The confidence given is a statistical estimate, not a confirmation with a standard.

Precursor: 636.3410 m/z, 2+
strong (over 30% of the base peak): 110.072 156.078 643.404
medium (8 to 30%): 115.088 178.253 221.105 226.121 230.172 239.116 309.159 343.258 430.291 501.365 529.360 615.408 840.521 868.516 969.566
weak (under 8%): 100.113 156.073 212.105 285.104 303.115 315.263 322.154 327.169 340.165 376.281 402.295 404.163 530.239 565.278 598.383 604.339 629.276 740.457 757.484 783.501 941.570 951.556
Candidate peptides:
1. [TMT6plex]-LSVNPQTM[Oxidation]H | very high, 99%
Modified residues: a TMT 6/10/11-plex tag on the N-terminus and oxidation on M8
Mass error: +10.4 ppm
Share of listed intensity explained: 86%
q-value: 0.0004
Protein: Coproporphyrinogen dehydrogenase (Dhaf_3606, B8FQT6)
Position in protein: 309-317
Taxon: Desulfitobacterium hafniense
Neutral mass: 1270.667 Da
Termini: one end was not made by the enzyme
Ion assignments: {"110.072": "immonium H", "156.078": "y1", "212.105": "NP internal", "226.121": "PQ internal", "230.172": "tag ion", "239.116": "y2-CH4SO", "285.104": "y2-H2O", "303.115": "y2", "309.159": "PQT-H2O internal", "315.263": "a1", "327.169": "PQT internal", "340.165": "y3-CH4SO", "343.258": "b1", "402.295": "a2", "404.163": "y3", "430.291": "b2", "501.365": "a3", "529.360": "b3", "565.278": "y5-CH4SO", "604.339": "precursor-CH4SO++", "615.408": "a4", "629.276": "y5", "643.404": "b4", "740.457": "b5", "840.521": "a6", "868.516": "b6", "941.570": "a7", "951.556": "b7-H2O", "969.566": "b7"}

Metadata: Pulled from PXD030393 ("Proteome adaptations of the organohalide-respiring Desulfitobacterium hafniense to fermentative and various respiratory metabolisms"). In terms of species, the sample is from Desulfitobacterium hafniense DCB-2. The sample: strain: DCB-2; material: cells; extract: OFF-Gel peptide fraction; fraction: 10. Proteolytic enzyme: trypsin. Spectra from Orbitrap Fusion Lumos, fragmentation method HCD.